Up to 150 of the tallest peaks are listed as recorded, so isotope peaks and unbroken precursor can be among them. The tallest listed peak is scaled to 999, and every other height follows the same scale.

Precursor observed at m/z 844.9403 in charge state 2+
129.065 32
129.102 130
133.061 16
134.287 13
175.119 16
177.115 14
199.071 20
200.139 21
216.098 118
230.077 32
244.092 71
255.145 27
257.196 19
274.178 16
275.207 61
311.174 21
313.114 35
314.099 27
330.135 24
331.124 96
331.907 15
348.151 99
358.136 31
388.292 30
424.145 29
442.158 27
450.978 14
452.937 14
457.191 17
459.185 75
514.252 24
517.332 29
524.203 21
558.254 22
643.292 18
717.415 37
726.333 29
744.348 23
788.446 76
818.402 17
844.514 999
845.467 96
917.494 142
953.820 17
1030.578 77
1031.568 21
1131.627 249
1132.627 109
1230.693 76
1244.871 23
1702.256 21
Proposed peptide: TNDQVTIEAAEEIKK
Chance of being right: 0.99
PTMs: none
Chemical formula: C71H121N19O28
Monoisotopic mass: 1687.8628 Da
Explained intensity: 48%
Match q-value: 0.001
From protein: Isocitrate dehydrogenase [NADP] (PF3D7_1345700, Q8I6T2)
Location: 81-95
Protein's organism: Plasmodium falciparum
Fragment annotation: 275.207 -> y_2; 388.292 -> y_3; 517.332 -> y_4; 717.415 -> y_6; 788.446 -> y_7; 917.494 -> y_8; 1030.578 -> y_9; 1131.627 -> y_10; 1230.693 -> y_11; 216.098 -> b_2; 331.124 -> b_3; 459.185 -> b_4; 558.254 -> b_5; 129.102 -> y_1-H2O; 257.196 -> y_2-H2O; 199.071 -> b_2-NH3; 313.114 -> b_3-H2O; 314.099 -> b_3-NH3; 442.158 -> b_4-NH3; 230.077 -> internal ND; 244.092 -> internal DQ; 358.136 -> internal NDQ; 1132.627 -> y_10 isotope

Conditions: The sample material stems from Plasmodium falciparum 3D7. Trophozoite-infected RBCs lysed in 1% Triton X-100; GFP-Trap pull-down; on-bead elution with formic acid/trifluoroethanol, TCEP reduction, trypsin digestion; ESI LC-MS/MS on Q Exactive HF. The sample: material: infected red blood cells, mid-trophozoite stage; genotype: PTP7-GFP endogenous tag; treatment: GFP-Trap pull-down of PTP7-GFP; time: mid-trophozoite stage; medium: RPMI 1640 with human serum and AlbuMAX II, human red blood cells; extract: co-immunoprecipitation eluate (GFP-Trap). Proteolysis was carried out with trypsin. The measurements were made on Q Exactive HF.